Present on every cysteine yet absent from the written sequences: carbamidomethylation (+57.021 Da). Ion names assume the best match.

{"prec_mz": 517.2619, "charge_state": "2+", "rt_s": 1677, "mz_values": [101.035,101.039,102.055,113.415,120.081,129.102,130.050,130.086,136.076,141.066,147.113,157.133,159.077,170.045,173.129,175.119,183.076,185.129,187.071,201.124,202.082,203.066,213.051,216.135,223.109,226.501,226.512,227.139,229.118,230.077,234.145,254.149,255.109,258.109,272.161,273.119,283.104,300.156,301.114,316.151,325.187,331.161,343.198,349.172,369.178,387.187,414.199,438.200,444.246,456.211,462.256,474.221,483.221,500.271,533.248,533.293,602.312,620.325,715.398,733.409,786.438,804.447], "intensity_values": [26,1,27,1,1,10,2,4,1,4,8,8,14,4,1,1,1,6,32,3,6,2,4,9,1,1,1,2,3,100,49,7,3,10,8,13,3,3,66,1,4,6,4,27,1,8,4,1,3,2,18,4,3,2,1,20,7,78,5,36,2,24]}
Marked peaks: y1 +K (147.113) | y2 +S (234.145) | y3 +D (349.172) | y4 +L (462.256) | y5 +A (533.293) | y6 +S (620.325) | y7 +L (733.409) | y8 +A (804.447) | b1 +(carb)-G (101.035) | b2 +E (230.077) | b3 +A (301.114) | b4 +L (414.199) | y1-H2O (129.102) | y1-NH3 (130.086) | y2-H2O (216.135) | y3-H2O (331.161) | y4-H2O (444.246) | y6-H2O (602.312) | y7-H2O (715.398) | y8-H2O (786.438) | b3-H2O (283.104) | b5-H2O (483.221) | a2 (202.082) | a3 (273.119) | int(SA-H2O) (141.066) | int(AL-CO) (157.133) | int(SA) (159.077) | int(LS-CO) (173.129) | int(AL) (185.129) | int(LS) (201.124) | int(DS) (203.066) | int(LD) (229.118) | int(ALS-H2O) (254.149) | int(ALS) (272.161) | int(ALD) (300.156) | int(LDS) (316.151) | int(ALSA) (343.198) | int(SALD) (387.187) | immonium E (102.055)
ID: (carb)-GEALSALDSK
Probability: 85%
PTMs: carbamylation on the N-terminus
Elemental formula: C42H72N12O18
Error: +0.5 ppm
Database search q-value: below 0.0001
Taxon: Mus musculus

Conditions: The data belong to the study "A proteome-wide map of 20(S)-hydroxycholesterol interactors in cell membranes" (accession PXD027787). Taxon: Mus musculus. Enzymatic digestion was performed using trypsin. Acquired with HCD fragmentation.